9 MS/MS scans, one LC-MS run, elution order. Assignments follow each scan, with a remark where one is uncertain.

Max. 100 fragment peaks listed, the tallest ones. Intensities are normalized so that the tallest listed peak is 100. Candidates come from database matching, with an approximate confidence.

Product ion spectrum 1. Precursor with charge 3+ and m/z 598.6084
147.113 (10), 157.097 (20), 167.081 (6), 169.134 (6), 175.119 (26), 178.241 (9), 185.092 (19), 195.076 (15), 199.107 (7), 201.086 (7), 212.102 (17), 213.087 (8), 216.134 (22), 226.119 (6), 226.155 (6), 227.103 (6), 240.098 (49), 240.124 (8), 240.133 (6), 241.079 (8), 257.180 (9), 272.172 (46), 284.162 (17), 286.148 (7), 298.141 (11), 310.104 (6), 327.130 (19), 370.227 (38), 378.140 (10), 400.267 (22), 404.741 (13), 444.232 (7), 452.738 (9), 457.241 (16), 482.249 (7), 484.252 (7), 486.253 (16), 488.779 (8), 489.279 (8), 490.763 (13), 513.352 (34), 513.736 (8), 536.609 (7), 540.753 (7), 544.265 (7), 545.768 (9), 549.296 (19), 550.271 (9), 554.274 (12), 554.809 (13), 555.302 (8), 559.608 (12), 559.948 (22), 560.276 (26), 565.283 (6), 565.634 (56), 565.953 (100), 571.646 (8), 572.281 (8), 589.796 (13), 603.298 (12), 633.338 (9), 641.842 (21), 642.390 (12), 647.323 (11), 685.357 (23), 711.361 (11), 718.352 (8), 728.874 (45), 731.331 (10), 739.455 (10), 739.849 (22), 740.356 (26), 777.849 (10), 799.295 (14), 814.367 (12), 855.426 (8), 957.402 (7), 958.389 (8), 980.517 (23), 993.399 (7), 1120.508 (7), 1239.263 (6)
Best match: [-17.0265]-QQSSSSKGDS[+79.9663]PELKPR
Match confidence: secure
Chemical formula: C70H117N22O31P
Share of listed intensity explained: 48%
From protein: Disabled homolog 2-interacting protein (Dab2ip, Q3UHC7)
Species: Mus musculus
Assigned peaks:
175.119: y1+
272.172: y2+
400.267: y3+
513.352: y4+
257.180: y4++
642.390: y5+
739.455: y6+
370.227: y6++
647.323: y11++
240.098: b2+
327.130: b3+
404.741: y7-H3PO4++
980.517: y9-H3PO4+
490.763: y9-H3PO4++
554.809: y10-H3PO4++
641.842: y12-H3PO4++
685.357: y13-H3PO4++
728.874: y14-H3PO4++
310.104: b3-NH3+
957.402: b10-H3PO4+
212.102: a2+
565.953: prec-H3PO4+++
199.107: internal PE-CO
216.134: internal SK
226.155: internal KP
227.103: internal PE

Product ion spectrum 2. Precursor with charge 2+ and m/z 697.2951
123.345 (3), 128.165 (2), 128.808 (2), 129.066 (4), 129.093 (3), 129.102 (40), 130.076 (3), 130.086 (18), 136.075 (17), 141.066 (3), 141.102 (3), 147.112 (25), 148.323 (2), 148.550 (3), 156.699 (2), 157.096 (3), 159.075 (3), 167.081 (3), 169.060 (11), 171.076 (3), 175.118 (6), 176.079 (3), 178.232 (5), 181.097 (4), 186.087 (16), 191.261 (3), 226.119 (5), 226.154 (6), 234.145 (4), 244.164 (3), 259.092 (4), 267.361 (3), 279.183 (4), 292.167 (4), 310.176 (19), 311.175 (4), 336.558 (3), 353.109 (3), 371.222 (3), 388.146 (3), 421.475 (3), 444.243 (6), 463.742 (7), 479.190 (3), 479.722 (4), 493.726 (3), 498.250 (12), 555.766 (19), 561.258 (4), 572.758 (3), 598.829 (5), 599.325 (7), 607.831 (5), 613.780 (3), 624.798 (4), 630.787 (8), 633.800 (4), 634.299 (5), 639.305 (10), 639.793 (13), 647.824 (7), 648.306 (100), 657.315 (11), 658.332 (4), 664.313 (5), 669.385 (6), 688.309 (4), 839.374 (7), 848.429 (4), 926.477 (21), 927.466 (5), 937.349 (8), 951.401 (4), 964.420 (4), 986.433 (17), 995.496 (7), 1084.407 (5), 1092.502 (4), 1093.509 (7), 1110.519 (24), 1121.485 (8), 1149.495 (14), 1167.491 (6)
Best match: GQDS[+79.9663]PSREFYK
Match confidence: secure
Chemical formula: C57H85N16O23P
Share of listed intensity explained: 59%
From protein: Protocadherin gamma-C5 (Pcdhgc5, Q91XW9)
Species: Mus musculus
Assigned peaks:
147.112: y1+
310.176: y2+
926.477: y7+
463.742: y7++
186.087: b2+
937.349: b8+
1084.407: b9+
129.102: y1-H2O+
130.086: y1-NH3+
292.167: y2-H2O+
995.496: y8-H3PO4+
498.250: y8-H3PO4++
1110.519: y9-H3PO4+
555.766: y9-H3PO4++
169.060: b2-NH3+
839.374: b8-H3PO4+
986.433: b9-H3PO4+
493.726: b9-H3PO4++
1149.495: b10-H3PO4+
648.306: prec-H3PO4++
136.075: immonium Y

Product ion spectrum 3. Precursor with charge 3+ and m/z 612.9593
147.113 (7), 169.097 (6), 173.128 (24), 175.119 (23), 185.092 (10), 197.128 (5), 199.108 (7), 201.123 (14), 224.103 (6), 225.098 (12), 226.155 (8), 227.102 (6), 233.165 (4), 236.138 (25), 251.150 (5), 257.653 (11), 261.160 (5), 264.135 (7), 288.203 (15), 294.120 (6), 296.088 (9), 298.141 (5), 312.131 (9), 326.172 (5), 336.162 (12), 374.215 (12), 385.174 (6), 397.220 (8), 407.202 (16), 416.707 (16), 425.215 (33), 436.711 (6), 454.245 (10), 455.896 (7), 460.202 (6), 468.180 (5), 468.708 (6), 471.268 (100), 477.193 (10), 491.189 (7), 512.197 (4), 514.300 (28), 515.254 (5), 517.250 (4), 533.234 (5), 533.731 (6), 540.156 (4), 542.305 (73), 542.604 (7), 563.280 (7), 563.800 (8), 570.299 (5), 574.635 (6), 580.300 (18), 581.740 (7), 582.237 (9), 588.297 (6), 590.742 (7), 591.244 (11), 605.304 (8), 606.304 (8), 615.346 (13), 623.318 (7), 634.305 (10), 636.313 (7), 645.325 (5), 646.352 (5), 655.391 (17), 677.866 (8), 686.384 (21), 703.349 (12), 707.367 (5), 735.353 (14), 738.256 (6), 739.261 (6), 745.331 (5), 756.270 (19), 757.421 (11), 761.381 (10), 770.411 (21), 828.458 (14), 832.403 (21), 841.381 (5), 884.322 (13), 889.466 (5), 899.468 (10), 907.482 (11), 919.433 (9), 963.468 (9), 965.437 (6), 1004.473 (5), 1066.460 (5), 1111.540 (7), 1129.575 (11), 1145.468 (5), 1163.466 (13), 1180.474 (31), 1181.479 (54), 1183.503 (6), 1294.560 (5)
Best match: SLS[+79.9663]DPKPLSPTAEESAK
Match confidence: favoured
Other possibilities: S[+79.9663]LSDPKPLSPTAEESAK - outside chance
From protein: Protein bassoon (Bsn, O88737)
Species: Mus musculus
Assigned peaks (first sequence):
147.113: y1+
634.305: y6+
735.353: y7+
832.403: y8+
416.707: y8++
919.433: y9+
1129.575: y11+
677.866: y13++
201.123: b2+
385.174: b4-H3PO4+
707.367: b7-H3PO4+
907.482: b9-H3PO4+
454.245: b9-H3PO4++
761.381: b15-H3PO4++
173.128: a2+
580.300: prec-H3PO4+++

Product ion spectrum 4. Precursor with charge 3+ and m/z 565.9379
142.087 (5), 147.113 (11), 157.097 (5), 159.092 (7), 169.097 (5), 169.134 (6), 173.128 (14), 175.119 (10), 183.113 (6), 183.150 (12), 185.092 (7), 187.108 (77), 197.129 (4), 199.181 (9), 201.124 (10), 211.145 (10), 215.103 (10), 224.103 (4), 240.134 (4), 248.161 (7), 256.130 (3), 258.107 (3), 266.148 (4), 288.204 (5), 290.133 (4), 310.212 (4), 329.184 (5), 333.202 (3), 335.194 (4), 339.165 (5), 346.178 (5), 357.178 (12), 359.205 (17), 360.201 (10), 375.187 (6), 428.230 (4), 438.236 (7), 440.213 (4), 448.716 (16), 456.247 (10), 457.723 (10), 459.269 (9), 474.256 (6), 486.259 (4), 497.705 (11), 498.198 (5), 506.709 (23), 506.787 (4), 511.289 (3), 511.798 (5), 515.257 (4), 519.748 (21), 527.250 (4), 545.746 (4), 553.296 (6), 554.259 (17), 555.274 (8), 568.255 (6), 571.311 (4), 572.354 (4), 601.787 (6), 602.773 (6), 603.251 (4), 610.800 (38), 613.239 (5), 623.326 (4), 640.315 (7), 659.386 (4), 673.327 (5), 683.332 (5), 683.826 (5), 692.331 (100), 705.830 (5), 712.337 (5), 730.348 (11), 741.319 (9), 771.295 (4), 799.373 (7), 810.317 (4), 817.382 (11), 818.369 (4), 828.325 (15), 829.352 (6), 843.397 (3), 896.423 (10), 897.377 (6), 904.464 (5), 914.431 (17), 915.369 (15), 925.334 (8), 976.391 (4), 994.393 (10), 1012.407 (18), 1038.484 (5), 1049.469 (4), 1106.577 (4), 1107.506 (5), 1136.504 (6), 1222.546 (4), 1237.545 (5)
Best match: VTSSVPLPSGGTSS[+79.9663]PSR
Match confidence: probable
Other possibilities: VTSSVPLPSGGTS[+79.9663]SPSR - outside chance
Chemical formula: C67H115N20O29P
Share of listed intensity explained: 29%
From protein: Sorting nexin-17 (Snx17, Q8BVL3)
Species: Mus musculus
Assigned peaks (first sequence):
175.119: y1+
359.205: y3+
613.239: y5+
828.325: y8+
1012.407: y10+
506.709: y10++
1222.546: y12+
201.124: b2+
375.187: b4+
474.256: b5+
571.311: b6+
428.230: y4-H3PO4+
515.257: y5-H3PO4+
673.327: y7-H3PO4+
730.348: y8-H3PO4+
810.317: y8-H2O+
817.382: y9-H3PO4+
914.431: y10-H3PO4+
994.393: y10-H2O+
457.723: y10-H3PO4++
497.705: y10-H2O++
498.198: y10-NH3++
602.773: y12-H2O++
183.113: b2-H2O+
357.178: b4-H2O+
456.247: b5-H2O+
553.296: b6-H2O+
173.128: a2+
310.212: internal VPL

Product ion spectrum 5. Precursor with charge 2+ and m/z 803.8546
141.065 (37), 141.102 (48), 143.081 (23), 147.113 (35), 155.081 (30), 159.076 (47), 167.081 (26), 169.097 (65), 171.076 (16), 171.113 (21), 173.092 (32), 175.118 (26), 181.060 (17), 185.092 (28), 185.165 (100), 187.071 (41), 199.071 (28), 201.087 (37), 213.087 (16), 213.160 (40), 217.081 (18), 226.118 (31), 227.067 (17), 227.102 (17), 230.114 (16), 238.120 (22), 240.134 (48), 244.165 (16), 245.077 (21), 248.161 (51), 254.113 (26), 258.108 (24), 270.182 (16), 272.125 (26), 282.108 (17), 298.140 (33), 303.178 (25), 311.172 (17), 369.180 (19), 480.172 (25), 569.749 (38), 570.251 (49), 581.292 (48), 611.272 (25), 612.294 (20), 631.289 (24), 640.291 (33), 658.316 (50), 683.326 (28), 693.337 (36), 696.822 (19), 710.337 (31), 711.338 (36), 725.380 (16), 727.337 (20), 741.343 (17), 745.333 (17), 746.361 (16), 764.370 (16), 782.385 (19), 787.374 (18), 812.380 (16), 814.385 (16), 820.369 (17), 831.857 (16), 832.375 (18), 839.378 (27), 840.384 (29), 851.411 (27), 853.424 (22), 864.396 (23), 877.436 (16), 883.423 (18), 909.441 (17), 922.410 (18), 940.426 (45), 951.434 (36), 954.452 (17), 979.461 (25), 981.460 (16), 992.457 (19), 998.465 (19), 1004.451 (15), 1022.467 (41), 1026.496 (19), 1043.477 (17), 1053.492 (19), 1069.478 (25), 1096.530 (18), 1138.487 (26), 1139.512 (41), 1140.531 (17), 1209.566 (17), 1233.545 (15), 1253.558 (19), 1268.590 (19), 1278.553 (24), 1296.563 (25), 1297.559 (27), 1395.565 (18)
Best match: VLGTS[+79.9663]ETEEGFETK
Match confidence: probable
Chemical formula: C65H104N15O30P
Share of listed intensity explained: 24%
From protein: Rab11 family-interacting protein 5 (Rab11fip5, Q6ZQ33)
Species: Mus musculus
Assigned peaks:
147.113: y1+
248.161: y2+
581.292: y5+
710.337: y6+
839.378: y7+
940.426: y8+
1069.478: y9+
213.160: b2+
270.182: b3+
922.410: y8-H2O+
1138.487: y10-H3PO4+
569.749: y10-H3PO4++
1296.563: y12-H3PO4+
185.165: a2+
570.251: y10-H3PO4++ iso1
840.384: y7+ iso1
1297.559: y12-H3PO4+ iso1

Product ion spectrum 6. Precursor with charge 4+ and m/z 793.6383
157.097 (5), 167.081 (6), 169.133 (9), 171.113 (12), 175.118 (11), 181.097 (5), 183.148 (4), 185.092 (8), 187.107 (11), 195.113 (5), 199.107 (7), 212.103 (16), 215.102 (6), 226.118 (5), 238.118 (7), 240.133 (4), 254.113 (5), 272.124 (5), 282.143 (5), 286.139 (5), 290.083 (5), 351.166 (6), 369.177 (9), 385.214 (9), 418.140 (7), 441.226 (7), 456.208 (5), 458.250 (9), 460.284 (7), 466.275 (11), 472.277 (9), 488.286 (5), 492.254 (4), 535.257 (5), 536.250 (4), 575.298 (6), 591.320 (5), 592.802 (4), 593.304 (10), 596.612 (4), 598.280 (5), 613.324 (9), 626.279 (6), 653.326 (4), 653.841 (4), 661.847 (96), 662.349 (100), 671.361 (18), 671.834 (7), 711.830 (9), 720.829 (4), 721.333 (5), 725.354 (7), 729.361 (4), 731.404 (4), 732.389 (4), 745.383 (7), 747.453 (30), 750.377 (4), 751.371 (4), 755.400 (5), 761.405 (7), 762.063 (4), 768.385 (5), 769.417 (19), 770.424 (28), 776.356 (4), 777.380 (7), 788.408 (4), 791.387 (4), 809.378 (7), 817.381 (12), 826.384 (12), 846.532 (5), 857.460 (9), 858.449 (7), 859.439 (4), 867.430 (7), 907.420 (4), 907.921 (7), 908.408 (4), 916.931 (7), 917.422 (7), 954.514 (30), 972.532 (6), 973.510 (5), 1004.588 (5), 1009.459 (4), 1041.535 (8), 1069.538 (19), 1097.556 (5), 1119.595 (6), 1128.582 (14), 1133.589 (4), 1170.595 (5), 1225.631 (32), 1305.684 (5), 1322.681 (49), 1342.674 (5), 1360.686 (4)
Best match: GTPVHTPKES[+79.9663]PAGTPNPTPPSSPSVGGVPWR
Match confidence: probable
Other possibilities: GTPVHT[+79.9663]PKESPAGTPNPTPPSSPSVGGVPWR - outside chance
Chemical formula: C137H212N39O46P
Share of listed intensity explained: 61%
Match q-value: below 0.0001
From protein: Serine/threonine-protein kinase BRSK2 (Brsk2, Q69Z98)
Species: Mus musculus
Assigned peaks (first sequence):
175.118: y1+
458.250: y3+
671.361: y6+
770.424: y7+
857.460: y8+
954.514: y9+
1128.582: y11+
1225.631: y12+
613.324: y12++
1322.681: y13+
661.847: y13++
492.254: b5+
593.304: b6+
720.829: b14++
826.384: b16++
441.226: y3-NH3+
653.326: y13-NH3++
238.118: b3-H2O+
575.298: b6-H2O+
592.802: b12-H3PO4++
1342.674: b14-H3PO4+
671.834: b14-H3PO4++
711.830: b14-H2O++
777.380: b16-H3PO4++
157.097: internal VG
167.081: internal PS-H2O
171.113: internal TP-CO
181.097: internal TP-H2O
185.092: internal PS
187.107: internal SV
195.113: internal PP
199.107: internal TP
212.103: internal PN
226.118: internal PAG
254.113: internal PSS-H2O
272.124: internal PSS
282.143: internal PPS
369.177: internal PPSS
456.208: internal PSSPS
662.349: y13++ iso1
721.333: b14++ iso1

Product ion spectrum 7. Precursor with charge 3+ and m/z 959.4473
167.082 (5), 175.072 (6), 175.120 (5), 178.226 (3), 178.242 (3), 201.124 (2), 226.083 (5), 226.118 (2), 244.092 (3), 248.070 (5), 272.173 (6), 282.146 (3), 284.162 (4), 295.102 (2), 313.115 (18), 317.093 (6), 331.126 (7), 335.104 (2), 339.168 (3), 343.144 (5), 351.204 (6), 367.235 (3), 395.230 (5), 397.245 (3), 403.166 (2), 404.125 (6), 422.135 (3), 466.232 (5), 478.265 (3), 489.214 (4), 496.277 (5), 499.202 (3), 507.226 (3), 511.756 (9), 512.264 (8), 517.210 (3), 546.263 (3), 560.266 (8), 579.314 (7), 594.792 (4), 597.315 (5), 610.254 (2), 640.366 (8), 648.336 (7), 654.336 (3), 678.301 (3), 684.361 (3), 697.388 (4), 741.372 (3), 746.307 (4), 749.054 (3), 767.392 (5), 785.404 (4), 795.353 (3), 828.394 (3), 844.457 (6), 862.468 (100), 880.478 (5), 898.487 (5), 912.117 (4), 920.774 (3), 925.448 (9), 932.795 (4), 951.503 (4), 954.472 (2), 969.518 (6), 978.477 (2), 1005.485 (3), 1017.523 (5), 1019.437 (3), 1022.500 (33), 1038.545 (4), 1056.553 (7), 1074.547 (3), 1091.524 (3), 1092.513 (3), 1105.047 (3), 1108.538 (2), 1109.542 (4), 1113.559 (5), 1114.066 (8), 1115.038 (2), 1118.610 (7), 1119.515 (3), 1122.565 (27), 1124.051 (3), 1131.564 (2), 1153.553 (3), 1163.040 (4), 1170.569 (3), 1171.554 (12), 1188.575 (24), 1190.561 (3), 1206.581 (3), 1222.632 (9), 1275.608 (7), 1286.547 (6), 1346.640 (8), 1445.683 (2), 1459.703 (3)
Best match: SSC[+57.0215]SLPPSLTTSTLASPS[+79.9663]PPSSGHSTPR
Match confidence: secure
Chemical formula: C116H191N34O47PS
Share of listed intensity explained: 37%
From protein: Liprin-alpha-3 (Ppfia3, P60469)
Species: Mus musculus
Assigned peaks:
175.120: y1+
272.173: y2+
597.315: y5+
654.336: y6+
741.372: y7+
828.394: y8+
925.448: y9+
1022.500: y10+
511.756: y10++
1286.547: y12+
1171.554: y23++
175.072: b2+
335.104: b3+
422.135: b4+
1005.485: y10-NH3+
1091.524: y11-H3PO4+
546.263: y11-H3PO4++
1188.575: y12-H3PO4+
594.792: y12-H3PO4++
1275.608: y13-H3PO4+
678.301: y13-H2O++
1346.640: y14-H3PO4+
1122.565: y23-H3PO4++
1163.040: y23-NH3++
1222.632: y25-H3PO4++
317.093: b3-H2O+
404.125: b4-H2O+
517.210: b5-H2O+
282.146: internal PPS
395.230: internal SLPP
496.277: internal PPSLT

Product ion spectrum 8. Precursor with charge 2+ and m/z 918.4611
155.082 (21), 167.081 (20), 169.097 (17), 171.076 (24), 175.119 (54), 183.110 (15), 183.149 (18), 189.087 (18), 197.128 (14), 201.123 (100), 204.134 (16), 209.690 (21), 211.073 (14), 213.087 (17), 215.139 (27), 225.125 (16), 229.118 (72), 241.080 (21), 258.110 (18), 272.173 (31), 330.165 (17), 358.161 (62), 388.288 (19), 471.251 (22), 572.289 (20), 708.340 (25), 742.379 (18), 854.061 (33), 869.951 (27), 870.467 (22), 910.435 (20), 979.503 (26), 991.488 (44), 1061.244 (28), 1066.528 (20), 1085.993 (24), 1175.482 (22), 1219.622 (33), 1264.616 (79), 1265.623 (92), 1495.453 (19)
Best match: DLELTPTSGTLC[+57.0215]GSLSGK
Match confidence: probable
Chemical formula: C76H130N20O30S
Share of listed intensity explained: 45%
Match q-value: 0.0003
From protein: MAGUK p55 subfamily member 2 (Mpp2, Q9WV34)
Species: Mus musculus
Assigned peaks:
204.134: y2+
708.340: y7+
979.503: y10+
1066.528: y11+
1264.616: y13+
229.118: b2+
358.161: b3+
471.251: b4+
572.289: b5+
201.123: a2+
330.165: a3+
1265.623: y13+ iso1

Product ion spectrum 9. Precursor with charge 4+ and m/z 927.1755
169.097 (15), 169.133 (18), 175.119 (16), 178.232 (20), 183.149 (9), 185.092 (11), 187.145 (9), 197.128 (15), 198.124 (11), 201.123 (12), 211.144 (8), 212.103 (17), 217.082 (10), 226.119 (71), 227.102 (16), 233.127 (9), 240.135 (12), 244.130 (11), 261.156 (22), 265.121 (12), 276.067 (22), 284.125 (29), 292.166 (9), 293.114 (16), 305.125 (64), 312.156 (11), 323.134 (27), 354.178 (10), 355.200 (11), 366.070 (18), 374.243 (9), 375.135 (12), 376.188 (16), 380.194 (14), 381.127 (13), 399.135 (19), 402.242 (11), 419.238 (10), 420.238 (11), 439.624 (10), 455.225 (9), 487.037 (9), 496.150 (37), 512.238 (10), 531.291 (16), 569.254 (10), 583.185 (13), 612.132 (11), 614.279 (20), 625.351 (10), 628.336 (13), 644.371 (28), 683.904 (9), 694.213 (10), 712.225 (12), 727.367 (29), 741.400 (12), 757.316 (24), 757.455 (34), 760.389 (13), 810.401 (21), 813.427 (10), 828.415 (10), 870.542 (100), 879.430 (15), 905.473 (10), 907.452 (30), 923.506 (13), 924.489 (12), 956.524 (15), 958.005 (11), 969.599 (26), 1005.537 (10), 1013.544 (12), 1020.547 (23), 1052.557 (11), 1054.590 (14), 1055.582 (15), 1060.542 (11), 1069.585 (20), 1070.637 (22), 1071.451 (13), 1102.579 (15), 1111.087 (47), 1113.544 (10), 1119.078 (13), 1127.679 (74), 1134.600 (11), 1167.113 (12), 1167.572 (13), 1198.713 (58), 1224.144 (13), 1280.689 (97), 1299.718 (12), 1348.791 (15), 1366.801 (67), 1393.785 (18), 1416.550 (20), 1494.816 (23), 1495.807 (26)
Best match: [-17.0265]-QS[+79.9663]SMDSEGNFNPQPVDTSNITIPEKLEYFINK
Match confidence: uncertain
Other possibilities: [-17.0265]-QSS[+79.9663]MDSEGNFNPQPVDTSNITIPEKLEYFINK - outside chance
From protein: Ryanodine receptor 2 (Ryr2, E9Q401)
Species: Mus musculus
Assigned peaks (first sequence):
261.156: y2+
374.243: y3+
813.427: y6+
1054.590: y8+
1280.689: y10+
1393.785: y11+
1494.816: y12+
1111.087: y19++
366.070: b3+
612.132: b5+
244.130: y2-NH3+
1102.579: y19-NH3++
399.135: b4-H3PO4+
1495.807: y12+ iso1
Probably co-isolated: DC[+57.0215]VGPEVENAC[+57.0215]ANPAAGTVILLENLR (3+, m/z 928.12): y1+ 175.119, b2+ 276.067, b3+ 375.135, y4+ 531.291, y5+ 644.371, b7+ 757.316, y6+ 757.455, y7+ 870.542, y10+ 1127.679, y11+ 1198.713, y13+ 1366.801, b13+ 1416.550

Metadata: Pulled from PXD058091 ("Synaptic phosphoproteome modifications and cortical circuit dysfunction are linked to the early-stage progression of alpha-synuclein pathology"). Organism: Mus musculus. Cortex homogenized in ammonium bicarbonate with inhibitors, acetone precipitated, reduced/alkylated (iodoethanol), barocycler trypsin digestion, C18 desalting, PolyMAC phosphopeptide enrichment; nanoLC C18 160-min gradient, Orbitrap Fusion Lumos DDA HCD. Conditions of this sample: strain: C57; material: sensorimotor cortex homogenate; treatment: alpha-synuclein preformed fibrils; time: 3 months post-injection; extract: phosphopeptide enrichment (PolyMAC). Protease for the digest: trypsin. The fragmentation method was HCD, and the measurements were made on Orbitrap Fusion Lumos.